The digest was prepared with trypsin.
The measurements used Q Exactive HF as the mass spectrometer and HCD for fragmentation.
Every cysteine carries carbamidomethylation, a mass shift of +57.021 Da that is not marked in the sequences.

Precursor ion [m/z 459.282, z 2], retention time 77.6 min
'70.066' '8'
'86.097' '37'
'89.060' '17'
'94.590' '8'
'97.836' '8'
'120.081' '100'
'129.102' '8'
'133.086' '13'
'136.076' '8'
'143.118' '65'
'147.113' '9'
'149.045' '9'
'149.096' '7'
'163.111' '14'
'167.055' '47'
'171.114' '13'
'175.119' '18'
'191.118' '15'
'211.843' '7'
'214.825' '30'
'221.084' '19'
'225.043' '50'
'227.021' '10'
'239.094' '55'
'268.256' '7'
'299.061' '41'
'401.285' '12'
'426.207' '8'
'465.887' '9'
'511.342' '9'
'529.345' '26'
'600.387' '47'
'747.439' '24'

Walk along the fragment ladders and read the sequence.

Given a precursor m/z of 459.282 and a charge of 2+, the neutral mass equals 916.549 Da.

Series: y; read from: C-terminus; start: water plus a proton (19.018):
y1 175.119: +156.101 = R
y3 401.285: +226.166 = maybe L/I + L/I
y4 529.345: +128.060 = Q
y5 600.387: +71.042 = A
y6 747.439: +147.052 = F
Going from the last y ion to the whole peptide (MH+): 170.12 = tentatively A + V, or G + L/I, order unknown

So far the sequence reads [gap 170.12]FAQ[gap 226.166]R, with masses in place of the unread parts.

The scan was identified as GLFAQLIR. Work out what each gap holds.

The gap of 170.12 is GL, calculated 170.106.
The gap of 226.166 is LI, calculated 226.168.
Whole peptide: calculated 916.549 Da, measured 916.549.

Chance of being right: 99%
Explained peaks:
mz,ion
175.119,y1
401.285,y3
529.345,y4
600.387,y5
747.439,y6
171.114,b2
143.118,a2
86.097,imm. L/I
120.081,imm. F